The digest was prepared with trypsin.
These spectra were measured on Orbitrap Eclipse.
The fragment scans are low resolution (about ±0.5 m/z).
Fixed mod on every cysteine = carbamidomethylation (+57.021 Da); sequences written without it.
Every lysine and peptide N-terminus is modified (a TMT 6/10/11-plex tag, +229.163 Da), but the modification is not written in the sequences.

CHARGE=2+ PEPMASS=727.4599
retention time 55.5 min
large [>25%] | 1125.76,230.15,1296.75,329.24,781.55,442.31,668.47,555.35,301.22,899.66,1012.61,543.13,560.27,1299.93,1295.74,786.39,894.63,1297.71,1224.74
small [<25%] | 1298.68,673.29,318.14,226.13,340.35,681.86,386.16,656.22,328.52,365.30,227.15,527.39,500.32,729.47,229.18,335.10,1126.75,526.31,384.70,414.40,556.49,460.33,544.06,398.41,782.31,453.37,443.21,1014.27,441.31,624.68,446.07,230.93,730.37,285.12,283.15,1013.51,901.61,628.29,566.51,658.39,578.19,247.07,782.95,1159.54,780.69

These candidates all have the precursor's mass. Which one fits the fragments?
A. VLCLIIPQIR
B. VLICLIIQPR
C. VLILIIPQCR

Answer C: VLILIIPQCR.

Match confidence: 99%
What each peak is: {"y9": 1125.76, "b1": 329.24, "b5": 781.55, "b2": 442.31, "b4": 668.47, "b3": 555.35, "a1": 301.22, "y7": 899.66, "y8": 1012.61, "y4": 560.27, "y6": 786.39, "b6": 894.63, "y5": 673.29, "y2-17": 318.14, "y5-17": 656.22, "a3": 527.39, "y2": 335.10, "y9 13C": 1126.75, "a2": 414.40, "b3 13C": 556.49, "b2 13C": 443.21, "y8 13C": 1013.51}